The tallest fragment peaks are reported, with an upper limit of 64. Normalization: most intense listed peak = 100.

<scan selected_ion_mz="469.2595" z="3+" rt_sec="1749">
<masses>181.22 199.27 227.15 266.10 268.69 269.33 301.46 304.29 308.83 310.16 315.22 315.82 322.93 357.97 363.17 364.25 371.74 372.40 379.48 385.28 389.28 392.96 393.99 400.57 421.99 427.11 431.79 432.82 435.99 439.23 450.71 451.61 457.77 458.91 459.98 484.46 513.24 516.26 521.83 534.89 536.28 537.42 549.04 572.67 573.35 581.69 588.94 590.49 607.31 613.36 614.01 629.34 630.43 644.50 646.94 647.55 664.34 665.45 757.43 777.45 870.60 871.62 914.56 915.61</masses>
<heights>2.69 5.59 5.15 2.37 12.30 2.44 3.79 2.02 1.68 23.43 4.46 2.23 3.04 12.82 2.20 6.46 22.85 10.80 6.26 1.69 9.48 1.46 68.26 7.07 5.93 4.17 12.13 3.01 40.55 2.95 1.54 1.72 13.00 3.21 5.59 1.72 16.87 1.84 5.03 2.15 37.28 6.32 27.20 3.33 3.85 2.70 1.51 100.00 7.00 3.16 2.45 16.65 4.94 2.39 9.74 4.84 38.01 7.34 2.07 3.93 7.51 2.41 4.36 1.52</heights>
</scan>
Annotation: y1+ +R[Label:13C(6)] 181.22; y2+ +E 310.16; y3+ +E 439.23; y4+ +P 536.28; y4++ 268.69; y5+ +A 607.31; y6+ +G 664.34; y7+ +L 777.45; y7++ 389.28; y8+ +H 914.56; y8++ 457.77; y9++ +Q 521.83; y10++ +H 590.49; y10+++ 393.99; y11++ +L 646.94; y11+++ 431.79; b2+ +IL 227.15; b3+ +H 364.25; b5+ +QH 629.34; b5++ 315.22; b6++ +L 371.74; b8+ +GA 870.60; b8++ 435.99; b10++ +PE 549.04; b11++ +E 613.36; a2+ 199.27; y9-NH3++ or y9-H2O++ 513.24; y4+ isotope 537.42; b5+ isotope 630.43; y6+ isotope 665.45; b8+ isotope 871.62; y8+ isotope 915.61
Candidate sequences:
#1 ILHQHLGAPEER[Label:13C(6)], probability 0.99
Modified residues: a heavy SILAC label on R12
Molecular formula: C55[13C]6H98N20O18
Calculated monoisotopic mass: 1404.7569 Da
Error: -0.2 ppm
Matched intensity: 82%
Bonds covered: 11 of 11
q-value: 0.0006
Source protein: Myoferlin (Myof, Q69ZN7)
Species: Mus musculus
Neutral mass: 1404.757 Da

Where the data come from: Sampled organism(s): Mus musculus. Conditions of this sample: strain: TtT/GF; material: cultured cells; silac mix: vehicle (light) and SB431542 TGFβ receptor I inhibitor (heavy); fraction: fraction 12. The peptides come from proteins digested with trypsin. Instrument | LTQ Orbitrap. Fragment tolerance: 0.5 m/z.